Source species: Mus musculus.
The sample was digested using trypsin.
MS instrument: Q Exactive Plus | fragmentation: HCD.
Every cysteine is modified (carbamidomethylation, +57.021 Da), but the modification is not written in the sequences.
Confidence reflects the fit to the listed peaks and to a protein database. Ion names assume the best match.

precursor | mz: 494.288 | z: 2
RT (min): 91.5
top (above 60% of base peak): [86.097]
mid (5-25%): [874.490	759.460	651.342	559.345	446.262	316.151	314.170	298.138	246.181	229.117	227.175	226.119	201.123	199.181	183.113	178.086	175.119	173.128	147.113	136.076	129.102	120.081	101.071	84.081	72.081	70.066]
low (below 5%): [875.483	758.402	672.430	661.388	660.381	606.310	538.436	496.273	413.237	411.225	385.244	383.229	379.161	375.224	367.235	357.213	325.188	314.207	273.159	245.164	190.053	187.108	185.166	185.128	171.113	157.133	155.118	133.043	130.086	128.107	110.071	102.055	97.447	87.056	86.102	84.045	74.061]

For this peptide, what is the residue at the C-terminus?
Lysine, written K.

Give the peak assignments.
m/z 147.113: y1
m/z 246.181: y2
m/z 375.224: y3
m/z 446.262: y4
m/z 559.345: y5
m/z 672.430: y6
m/z 759.460: y7
m/z 874.490: y8
m/z 229.117: b2
m/z 316.151: b3
m/z 129.102: y1-H2O
m/z 130.086: y1-NH3
m/z 357.213: y3-H2O
m/z 298.138: b3-H2O
m/z 411.225: b4-H2O
m/z 201.123: a2
m/z 157.133: int(IA-CO)
m/z 185.128: int(IA)
m/z 199.181: int(II-CO)
m/z 227.175: int(II)
m/z 314.170: int(IAE)
m/z 314.207: int(SII)
m/z 385.244: int(SIIA)
m/z 413.237: int(IAEV)
m/z 72.081: Imm-V
m/z 84.045: Imm-E-H2O
m/z 84.081: Imm-K-NH3
m/z 86.097: Imm-L/I
m/z 102.055: Imm-E

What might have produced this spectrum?
1) LDSIIAEVK (firm, 99%)